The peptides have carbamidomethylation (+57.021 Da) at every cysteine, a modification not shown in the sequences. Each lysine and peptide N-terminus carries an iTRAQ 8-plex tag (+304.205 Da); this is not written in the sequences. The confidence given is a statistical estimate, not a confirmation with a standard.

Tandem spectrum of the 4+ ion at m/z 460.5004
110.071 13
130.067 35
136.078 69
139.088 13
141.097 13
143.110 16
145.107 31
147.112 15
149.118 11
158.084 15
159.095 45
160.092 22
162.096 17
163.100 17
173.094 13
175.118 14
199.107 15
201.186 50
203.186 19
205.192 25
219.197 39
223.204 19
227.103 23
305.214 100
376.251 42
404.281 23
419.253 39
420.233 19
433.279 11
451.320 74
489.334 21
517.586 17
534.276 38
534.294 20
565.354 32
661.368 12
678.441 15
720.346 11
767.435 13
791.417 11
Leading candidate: NDWTNPEINK
Estimated probability: 0.99
Alternatives: none
Theoretical neutral mass: 1837.9784 Da
Precursor mass error: -3.2 ppm
Cleavages seen: 6 of 9
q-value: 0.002
Fragment ions:
451.32 → y1
159.10 → immonium W
419.25 → b1
534.28 → b2
565.35 → y2
678.44 → y3
720.35 → b3

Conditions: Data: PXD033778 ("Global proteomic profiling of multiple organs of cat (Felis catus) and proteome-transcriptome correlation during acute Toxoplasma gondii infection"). The biological material was derived from Felis catus. Digestion protease: trypsin. What were the spectra measured on? TripleTOF 5600.